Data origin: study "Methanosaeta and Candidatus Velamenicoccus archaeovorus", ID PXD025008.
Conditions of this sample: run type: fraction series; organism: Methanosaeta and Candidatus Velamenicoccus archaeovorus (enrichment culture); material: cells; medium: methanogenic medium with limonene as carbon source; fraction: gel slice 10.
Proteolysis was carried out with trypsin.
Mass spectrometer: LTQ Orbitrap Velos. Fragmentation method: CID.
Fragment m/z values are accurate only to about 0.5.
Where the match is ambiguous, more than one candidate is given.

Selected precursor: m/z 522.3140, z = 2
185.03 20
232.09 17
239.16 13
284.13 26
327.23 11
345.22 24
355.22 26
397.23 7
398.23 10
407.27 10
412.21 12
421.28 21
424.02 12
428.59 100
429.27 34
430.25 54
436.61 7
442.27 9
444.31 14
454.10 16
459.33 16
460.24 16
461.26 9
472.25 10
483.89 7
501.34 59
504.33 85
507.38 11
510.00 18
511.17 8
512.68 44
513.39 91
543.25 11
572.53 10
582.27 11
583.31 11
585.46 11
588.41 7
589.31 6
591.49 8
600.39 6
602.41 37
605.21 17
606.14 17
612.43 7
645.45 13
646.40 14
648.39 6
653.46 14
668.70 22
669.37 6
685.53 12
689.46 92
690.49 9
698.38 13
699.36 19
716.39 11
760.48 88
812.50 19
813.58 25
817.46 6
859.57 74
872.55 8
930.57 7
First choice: IAVASTGVIGR
How sure: very strong, 99%
Not ruled out: nothing close
PTMs: none
Mass error: -0.0 ppm
Residues the ladder does not order: G10-R11
Ions assigned: 185.03 is b2, 232.09 is y2, 284.13 is b3, 327.23 is a4 or y3-18, 345.22 is y3, 355.22 is b4, 430.25 is y9^2+, 442.27 is b5, 444.31 is y4, 501.34 is y5, 513.39 is parent-18^2+, 543.25 is b6, 582.27 is b7-18, 600.39 is b7, 602.41 is y6, 689.46 is y7, 690.49 is y7 13C, 699.36 is b8, 760.48 is y8, 812.50 is b9, 859.57 is y9, 930.57 is y10